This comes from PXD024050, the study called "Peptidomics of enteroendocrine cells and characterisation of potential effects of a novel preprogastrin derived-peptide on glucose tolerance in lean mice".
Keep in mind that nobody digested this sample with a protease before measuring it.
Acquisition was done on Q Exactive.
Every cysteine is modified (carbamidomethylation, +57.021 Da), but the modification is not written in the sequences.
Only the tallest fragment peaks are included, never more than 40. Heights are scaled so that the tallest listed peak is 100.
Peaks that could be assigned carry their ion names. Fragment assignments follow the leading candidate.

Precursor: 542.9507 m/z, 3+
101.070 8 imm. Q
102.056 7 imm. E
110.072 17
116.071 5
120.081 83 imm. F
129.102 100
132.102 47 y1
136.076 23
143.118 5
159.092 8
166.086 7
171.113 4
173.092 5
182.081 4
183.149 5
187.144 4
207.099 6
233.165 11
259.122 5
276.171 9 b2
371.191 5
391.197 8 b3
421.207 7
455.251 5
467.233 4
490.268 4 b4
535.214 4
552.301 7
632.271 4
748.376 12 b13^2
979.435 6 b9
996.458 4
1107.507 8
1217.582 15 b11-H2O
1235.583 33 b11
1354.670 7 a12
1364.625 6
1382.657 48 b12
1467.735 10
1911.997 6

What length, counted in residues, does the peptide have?
Length: 14 residues.

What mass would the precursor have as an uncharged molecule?
1625.830 Da, where the mass equals 3 times (m/z − 1.00728).

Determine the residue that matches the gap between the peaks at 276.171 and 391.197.
A difference of 115.026 is observed; it matches aspartate (D), residue mass 115.027.

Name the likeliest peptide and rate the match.
FKDVESDSAKQFLL (98%)

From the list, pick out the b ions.
b2, b3, b4, b9, b11, b12 and b13.

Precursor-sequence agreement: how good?
The deviation from the calculated m/z of 542.9506 is +0.1 ppm.

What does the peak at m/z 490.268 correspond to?
The ion at m/z 490.268 is b4, corresponding to the first 4 residues (FKDV), charge 1+.

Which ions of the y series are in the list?
y1.